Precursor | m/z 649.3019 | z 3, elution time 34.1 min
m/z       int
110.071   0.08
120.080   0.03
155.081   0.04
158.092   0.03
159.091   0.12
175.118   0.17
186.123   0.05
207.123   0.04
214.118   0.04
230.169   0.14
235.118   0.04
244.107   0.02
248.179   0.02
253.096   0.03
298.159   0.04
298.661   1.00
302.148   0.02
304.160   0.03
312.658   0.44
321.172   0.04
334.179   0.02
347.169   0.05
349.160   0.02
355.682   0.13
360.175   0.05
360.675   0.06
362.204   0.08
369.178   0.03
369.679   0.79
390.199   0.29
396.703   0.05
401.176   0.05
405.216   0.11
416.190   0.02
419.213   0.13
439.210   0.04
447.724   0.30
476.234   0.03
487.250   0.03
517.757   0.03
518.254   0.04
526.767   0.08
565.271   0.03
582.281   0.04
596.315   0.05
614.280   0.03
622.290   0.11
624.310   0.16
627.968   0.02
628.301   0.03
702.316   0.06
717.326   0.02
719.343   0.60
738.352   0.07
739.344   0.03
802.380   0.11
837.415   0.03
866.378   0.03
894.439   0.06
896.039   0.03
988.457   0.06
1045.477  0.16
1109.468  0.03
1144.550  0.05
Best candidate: [+229.1629]-C[+57.0215]PHNVGWM[+15.9949]PGFNER [99%]
Mods: a TMT 6/10/11-plex tag on the N-terminus, carbamidomethylation on C1 and oxidation on M8 | Theoretical neutral mass: 1944.8926 Da | Intensity explained: 73% | Bond coverage: 12 of 13 | Taxon: Mus musculus
Annotated peaks:
| m/z | ion |
|---|---|
| 110.071 | imm. H |
| 120.080 | imm. F |
| 155.081 | internal-PG |
| 158.092 | y1-NH3 |
| 159.091 | imm. W |
| 175.118 | y1 |
| 186.123 | internal-NV-CO |
| 207.123 | internal-PH-CO |
| 214.118 | internal-NV |
| 230.169 | tag ion |
| 235.118 | internal-PH |
| 244.107 | internal-GW |
| 302.148 | internal-PGF |
| 304.160 | y2 |
| 312.658 | b3 2+ |
| 349.160 | internal-PHN |
| 360.175 | y6 2+ |
| 360.675 | b4-H2O 2+ |
| 362.204 | a1 |
| 369.679 | b4 2+ |
| 390.199 | b1 |
| 401.176 | y3-NH3 |
| 416.190 | internal-PGFN |
| 419.213 | b5 2+ |
| 439.210 | b6-NH3 2+ |
| 447.724 | b6 2+ |
| 487.250 | b2 |
| 565.271 | y4 |
| 596.315 | a3 |
| 614.280 | b8 2+ |
| 622.290 | y5 |
| 624.310 | b3 |
| 627.968 | precursor-CH4SO 3+ |
| 628.301 | precursor-CH4SO 3+ isotope |
| 702.316 | y6-NH3 |
| 719.343 | y6 |
| 738.352 | b4 |
| 802.380 | y7-CH4SO |
| 837.415 | b5 |
| 866.378 | y7 |
| 894.439 | b6 |
| 988.457 | y8-CH4SO |
| 1045.477 | y9-CH4SO |
| 1109.468 | y9 |
| 1144.550 | y10-CH4SO |

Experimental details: The specimen is from Mus musculus. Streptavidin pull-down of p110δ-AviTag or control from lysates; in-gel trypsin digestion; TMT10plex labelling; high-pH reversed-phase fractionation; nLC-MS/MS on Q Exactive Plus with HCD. Recorded for this sample: material: CD4+ T cell blasts; extract: streptavidin affinity purification; mixed: p110δ-AviTag vs control pull-down, unstimulated vs TCR-stimulated. The protease used was trypsin. Instrument and fragmentation method: Q Exactive Plus, HCD.